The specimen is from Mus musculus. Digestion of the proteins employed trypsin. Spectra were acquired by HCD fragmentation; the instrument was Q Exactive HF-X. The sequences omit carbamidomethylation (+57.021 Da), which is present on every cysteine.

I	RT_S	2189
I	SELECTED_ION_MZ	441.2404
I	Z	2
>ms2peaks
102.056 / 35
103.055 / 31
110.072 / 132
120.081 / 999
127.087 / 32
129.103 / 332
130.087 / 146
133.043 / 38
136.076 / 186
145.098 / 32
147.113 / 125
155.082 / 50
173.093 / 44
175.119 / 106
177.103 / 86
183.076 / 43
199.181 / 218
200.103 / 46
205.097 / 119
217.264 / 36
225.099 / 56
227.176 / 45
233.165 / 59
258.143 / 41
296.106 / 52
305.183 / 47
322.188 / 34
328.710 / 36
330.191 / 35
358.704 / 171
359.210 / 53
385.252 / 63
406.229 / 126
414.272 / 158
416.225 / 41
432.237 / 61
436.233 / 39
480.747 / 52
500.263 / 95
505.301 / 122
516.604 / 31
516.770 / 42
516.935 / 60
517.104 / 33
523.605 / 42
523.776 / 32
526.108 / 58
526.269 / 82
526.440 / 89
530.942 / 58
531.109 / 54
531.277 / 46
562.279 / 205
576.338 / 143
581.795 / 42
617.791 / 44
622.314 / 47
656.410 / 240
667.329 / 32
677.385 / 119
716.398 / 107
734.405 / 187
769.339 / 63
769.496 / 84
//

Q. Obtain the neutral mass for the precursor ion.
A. The calculation (m/z − 1.00728) × 2 returns 880.466 Da.

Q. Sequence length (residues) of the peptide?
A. 9 residues.

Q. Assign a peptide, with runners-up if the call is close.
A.
  FGTAVTSAK, 99%

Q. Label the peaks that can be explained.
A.
  147.113 y_1
  305.183 y_3
  406.229 y_4
  505.301 y_5
  576.338 y_6
  677.385 y_7
  734.405 y_8
  205.097 b_2
  129.103 y_1-H2O
  130.087 y_1-NH3
  330.191 y_7-H2O++
  716.398 y_8-H2O
  358.704 y_8-H2O++
  177.103 a_2
  432.237 p-H2O++
  145.098 int(TA-CO)
  155.082 int(TA-H2O)
  173.093 int(TA)
  120.081 immonium F

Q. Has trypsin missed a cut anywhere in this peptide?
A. There are none.

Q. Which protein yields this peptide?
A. Serine hydrolase BPHL (Bphl, Q8R164), residues 35 to 43.

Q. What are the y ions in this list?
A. y1, y3, y4, y5, y6, y7 and y8.

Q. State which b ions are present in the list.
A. b2.